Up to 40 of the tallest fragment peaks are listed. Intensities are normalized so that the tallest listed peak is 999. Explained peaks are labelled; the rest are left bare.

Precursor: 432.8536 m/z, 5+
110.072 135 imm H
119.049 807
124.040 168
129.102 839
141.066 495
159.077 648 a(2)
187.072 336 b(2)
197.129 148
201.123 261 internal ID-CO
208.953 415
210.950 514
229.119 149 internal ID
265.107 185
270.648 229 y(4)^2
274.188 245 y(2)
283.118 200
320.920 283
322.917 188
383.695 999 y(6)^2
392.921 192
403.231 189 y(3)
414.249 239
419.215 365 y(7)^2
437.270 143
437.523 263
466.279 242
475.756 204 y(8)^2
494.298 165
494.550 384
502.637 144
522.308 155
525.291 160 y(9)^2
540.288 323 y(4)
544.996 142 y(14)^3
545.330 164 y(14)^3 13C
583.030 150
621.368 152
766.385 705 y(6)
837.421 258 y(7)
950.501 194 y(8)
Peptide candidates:
1. GEIDLKLLTKVLAPEHEVR: 99%
PTMs: none; Monoisotopic mass: 2159.2314 Da; Mass error: +0.1 ppm; Explained intensity: 47%; Bonds covered: 9 of 18; Protein: Intraflagellar transport protein 43 homolog (IFT43, Q96FT9); Position in protein: 150-168; Measured neutral mass: 2159.232 Da; Order not fixed by the main ion series: G1-E2, I3-L5, K6-K10, P14-E15, V18-R19

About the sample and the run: Species sampled: Homo sapiens. How were the ions fragmented? By HCD.